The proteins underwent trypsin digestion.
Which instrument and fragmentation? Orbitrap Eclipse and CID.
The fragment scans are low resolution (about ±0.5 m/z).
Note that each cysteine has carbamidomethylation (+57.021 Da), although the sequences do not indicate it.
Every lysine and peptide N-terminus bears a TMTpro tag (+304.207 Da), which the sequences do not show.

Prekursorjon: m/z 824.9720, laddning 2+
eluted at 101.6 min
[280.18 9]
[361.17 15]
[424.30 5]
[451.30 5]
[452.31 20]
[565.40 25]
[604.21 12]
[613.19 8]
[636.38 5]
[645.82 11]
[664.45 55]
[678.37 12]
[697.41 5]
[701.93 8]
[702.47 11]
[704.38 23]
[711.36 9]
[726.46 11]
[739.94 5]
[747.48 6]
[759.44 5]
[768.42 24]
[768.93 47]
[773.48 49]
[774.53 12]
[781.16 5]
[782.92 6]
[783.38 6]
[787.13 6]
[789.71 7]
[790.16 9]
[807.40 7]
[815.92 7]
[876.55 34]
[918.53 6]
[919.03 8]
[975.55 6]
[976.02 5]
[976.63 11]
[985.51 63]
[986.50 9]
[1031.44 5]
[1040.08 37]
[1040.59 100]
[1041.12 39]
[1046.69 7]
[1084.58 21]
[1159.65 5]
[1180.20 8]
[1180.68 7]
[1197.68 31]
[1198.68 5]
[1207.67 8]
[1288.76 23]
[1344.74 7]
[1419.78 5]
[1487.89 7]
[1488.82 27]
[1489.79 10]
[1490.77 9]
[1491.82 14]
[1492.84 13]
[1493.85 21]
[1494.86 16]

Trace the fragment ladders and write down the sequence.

The precursor at m/z 824.9720, charge 2+, has a neutral mass of 1647.929 Da.

With water plus a proton (19.018) as the starting point, the y ladder from the C-terminus reads:
y2 361.17: +342.15 = possibly R + W (order not shown)
y? 773.48: +412.31 = an unresolved gap
y? 985.51: +212.03 = possibly D + P, or L/I + V (order not shown)
y? 1084.58: +99.07 = V
y? 1197.68: +113.10 = L/I
Remainder from the last y ion to MH+: 451.26 = F with the terminal +304.21

b series (read from the N-terminus; start 1.007, a proton):
b1 452.31: +451.30 = F with the terminal +304.21
b2 565.40: +113.09 = L/I
b3 664.45: +99.05 = V
b5 876.55: +212.10 = possibly D + P, or L/I + V (order not shown)
b6 975.55: +99.00 = V
b7 1046.69: +71.14 = A
b8 1159.65: +112.96 = L/I
b9 1288.76: +129.11 = E
Interval from the last b ion to the full peptide (MH+ less H2O): 342.17 = possibly R + W (order not shown)

That gives FLV{212.10}VALE{342.15}; these steps do not settle the rest. L is written for L/I.

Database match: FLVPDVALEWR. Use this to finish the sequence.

212.10: PD, 212.080 by calculation
342.15: WR, 342.180 by calculation
The peptide's calculated mass is 1647.931 Da.

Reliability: very strong
Peak identities: 361.17 (y2); 773.48 (y6); 985.51 (y8); 1084.58 (y9); 1197.68 (y10); 452.31 (b1); 565.40 (b2); 664.45 (b3); 876.55 (b5); 975.55 (b6); 1046.69 (b7); 1159.65 (b8); 1288.76 (b9); 1180.68 (y10-17); 424.30 (a1); 636.38 (a3); 815.92 (prec-18^2+); 774.53 (y6 iso1); 986.50 (y8 iso1); 1198.68 (y10 iso1)